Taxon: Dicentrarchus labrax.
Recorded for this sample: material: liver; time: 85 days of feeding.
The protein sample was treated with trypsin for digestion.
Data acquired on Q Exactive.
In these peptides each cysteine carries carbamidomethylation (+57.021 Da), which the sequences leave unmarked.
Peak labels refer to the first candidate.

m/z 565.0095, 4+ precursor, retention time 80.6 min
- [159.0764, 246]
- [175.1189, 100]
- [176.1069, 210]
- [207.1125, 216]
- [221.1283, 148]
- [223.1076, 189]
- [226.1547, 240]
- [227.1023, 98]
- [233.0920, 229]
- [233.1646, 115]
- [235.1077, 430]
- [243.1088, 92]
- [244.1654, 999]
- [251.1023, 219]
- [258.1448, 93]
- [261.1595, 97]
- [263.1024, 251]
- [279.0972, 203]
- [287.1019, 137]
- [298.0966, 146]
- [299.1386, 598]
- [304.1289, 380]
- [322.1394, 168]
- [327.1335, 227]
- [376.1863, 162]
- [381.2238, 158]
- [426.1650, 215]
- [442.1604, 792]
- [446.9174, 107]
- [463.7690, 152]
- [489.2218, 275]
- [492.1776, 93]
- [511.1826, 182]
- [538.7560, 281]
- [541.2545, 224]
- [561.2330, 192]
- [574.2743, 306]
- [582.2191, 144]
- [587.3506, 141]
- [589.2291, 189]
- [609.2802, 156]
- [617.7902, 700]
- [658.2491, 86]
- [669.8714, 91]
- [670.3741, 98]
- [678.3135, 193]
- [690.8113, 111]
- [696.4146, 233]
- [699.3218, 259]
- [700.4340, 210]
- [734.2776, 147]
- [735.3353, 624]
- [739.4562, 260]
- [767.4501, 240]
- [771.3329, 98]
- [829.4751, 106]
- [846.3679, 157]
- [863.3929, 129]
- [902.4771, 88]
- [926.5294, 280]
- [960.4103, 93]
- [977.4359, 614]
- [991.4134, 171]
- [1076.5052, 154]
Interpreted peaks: 159.0764 = internal SA, 207.1125 = internal AY-CO, 223.1076 = internal YS-CO, 226.1547 = y2-H2O, 233.0920 = internal YS-H2O, 233.1646 = internal FL-CO, 235.1077 = internal AY, 243.1088 = internal NQ, 244.1654 = y2, 251.1023 = internal YS, 258.1448 = internal SAV, 261.1595 = internal FL, 263.1024 = internal DF, 279.0972 = internal YD, 298.0966 = internal HC, 299.1386 = a2, 304.1289 = internal SAY-H2O, 322.1394 = internal SAY, 327.1335 = b2, 376.1863 = internal DFL, 381.2238 = y3, 426.1650 = internal YDF, 442.1604 = b3, 489.2218 = y8^2, 492.1776 = internal GHCH, 538.7560 = y9^2, 541.2545 = y4, 561.2330 = a4, 574.2743 = y10^2, 589.2291 = b4, 609.2802 = y11-NH3^2, 617.7902 = y11^2, 678.3135 = y5, 690.8113 = y12-NH3^2, 699.3218 = y12^2, 735.3353 = y6, 771.3329 = b6-H2O, 846.3679 = y7-NH3, 863.3929 = y7, 960.4103 = y8-NH3, 977.4359 = y8, 1076.5052 = y9
Suggested sequence: YYDFLSAYSAVNQGHCHPK - secure, 99%
Modified residues: only the fixed ones | Theoretical neutral mass: 2256.0058 Da | Precursor error: +1.4 ppm | Measured neutral mass: 2256.009 Da